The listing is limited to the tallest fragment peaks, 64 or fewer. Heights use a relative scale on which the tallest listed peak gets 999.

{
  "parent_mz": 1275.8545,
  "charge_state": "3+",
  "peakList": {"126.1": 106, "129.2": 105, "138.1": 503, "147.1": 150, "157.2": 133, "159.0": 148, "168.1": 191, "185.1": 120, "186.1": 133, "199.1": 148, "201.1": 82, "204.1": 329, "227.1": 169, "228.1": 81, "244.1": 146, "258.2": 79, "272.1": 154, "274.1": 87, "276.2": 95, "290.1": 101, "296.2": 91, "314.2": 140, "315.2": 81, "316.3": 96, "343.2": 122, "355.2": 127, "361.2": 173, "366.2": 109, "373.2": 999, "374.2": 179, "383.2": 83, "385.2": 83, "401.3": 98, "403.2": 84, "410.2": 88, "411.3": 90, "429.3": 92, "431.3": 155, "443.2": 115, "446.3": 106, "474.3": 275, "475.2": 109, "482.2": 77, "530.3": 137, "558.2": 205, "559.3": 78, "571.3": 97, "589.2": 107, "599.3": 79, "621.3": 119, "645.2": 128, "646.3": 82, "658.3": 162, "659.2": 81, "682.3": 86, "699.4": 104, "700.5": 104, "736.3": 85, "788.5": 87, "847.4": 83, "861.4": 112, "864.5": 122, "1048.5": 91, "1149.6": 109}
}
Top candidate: unidentified

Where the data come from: Origin (species): Mus musculus. The mass spectrometer used for acquisition was Orbitrap Fusion Lumos. Fragments were measured at unit resolution, so match them within 0.5 m/z.